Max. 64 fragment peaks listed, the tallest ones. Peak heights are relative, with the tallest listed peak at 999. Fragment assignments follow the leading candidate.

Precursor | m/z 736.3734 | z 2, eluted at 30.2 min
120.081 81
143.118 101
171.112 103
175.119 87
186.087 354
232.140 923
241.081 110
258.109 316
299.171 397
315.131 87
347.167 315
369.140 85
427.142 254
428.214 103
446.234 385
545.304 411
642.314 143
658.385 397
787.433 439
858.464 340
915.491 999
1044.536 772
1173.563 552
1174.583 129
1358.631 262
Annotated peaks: 175.119: y1 +R, 232.140: y2 +G, 347.167: y3 +D, 446.234: y4 +V, 545.304: y5 +V, 658.385: y6 +L, 787.433: y7 +E, 858.464: y8 +A, 915.491: y9 +G, 1044.536: y10 +E, 1173.563: y11 +E, 171.112: b2 +IG, 299.171: b3 +Q, 428.214: b4 +E, 642.314: y12-H2O++, 143.118: a2, 186.087: internal-GQ, 258.109: internal-QE, 315.131: internal-GQE
Assignment: IGQEEGAELVVDGR [99%]
Formula: C61H102N18O24
Calculated mass: 1470.7314 Da
Precursor error: +0.6 ppm
Organism: Caulobacter vibrioides
Precursor neutral mass: 1470.732 Da
Residues whose order the peaks leave open: I1-G2

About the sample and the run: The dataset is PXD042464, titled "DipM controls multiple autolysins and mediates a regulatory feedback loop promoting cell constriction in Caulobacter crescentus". The analysed material came from Caulobacter vibrioides. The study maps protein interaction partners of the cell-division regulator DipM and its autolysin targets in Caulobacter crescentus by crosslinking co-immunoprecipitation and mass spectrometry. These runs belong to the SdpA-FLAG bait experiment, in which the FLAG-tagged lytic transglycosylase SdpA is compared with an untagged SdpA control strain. Conditions of this sample: strain: NA1000 derivative; material: cells; extract: anti-FLAG co-immunoprecipitation after formaldehyde crosslinking. Proteins were digested with trypsin. Instrument: Q Exactive Plus (fragmentation by HCD).